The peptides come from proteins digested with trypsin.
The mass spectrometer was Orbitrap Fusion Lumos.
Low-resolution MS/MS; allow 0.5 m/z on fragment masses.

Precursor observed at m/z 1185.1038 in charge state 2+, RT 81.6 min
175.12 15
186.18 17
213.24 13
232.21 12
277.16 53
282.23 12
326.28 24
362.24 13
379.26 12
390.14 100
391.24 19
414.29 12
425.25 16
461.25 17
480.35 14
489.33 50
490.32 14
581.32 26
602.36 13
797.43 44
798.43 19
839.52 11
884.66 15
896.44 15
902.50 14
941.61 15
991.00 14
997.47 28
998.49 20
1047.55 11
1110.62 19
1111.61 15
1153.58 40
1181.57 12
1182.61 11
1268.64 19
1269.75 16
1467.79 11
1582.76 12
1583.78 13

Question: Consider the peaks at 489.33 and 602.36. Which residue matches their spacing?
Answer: The distance between the peaks is 113.03, which fits the residue mass of leucine or isoleucine (L/I), 113.08.

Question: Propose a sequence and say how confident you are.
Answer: M[+15.9949]ELVLK[+57.0215]DAQSALTVSETTFGR
Confidence in the match: probable

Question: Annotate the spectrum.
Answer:
390.14,b(3)
277.16,b(2)
489.33,b(4)
797.43,y(7)
997.47,y(9)
581.32,y(5)
998.49,y(9) isotope
1268.64,y(12)
391.24,b(3) isotope
798.43,y(7) isotope
1110.62,y(10)
461.25,a(4)
1269.75,y(12) isotope
896.44,y(8)
175.12,y(1)
884.66,y(16)^2
490.32,b(4) isotope
991.00,y(18)^2
480.35,y(4)
902.50,b(7)
602.36,b(5)
362.24,a(3) or y(3)-17
1583.78,y(15) isotope
1582.76,y(15)
379.26,y(3)
1181.57,y(11)
232.21,y(2)
1047.55,y(19)^2
1182.61,y(11) isotope
1467.79,y(14)

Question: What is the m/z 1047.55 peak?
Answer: The m/z 1047.55 peak is y(19)^2, meaning the last 19 residues (LVLKDAQSALTVSETTFGR), charge 2+.

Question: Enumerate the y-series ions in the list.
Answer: y1, y2, y3, y4, y5, y7, y8, y9, y10, y11, y12, y14, y15, y16, y18 and y19.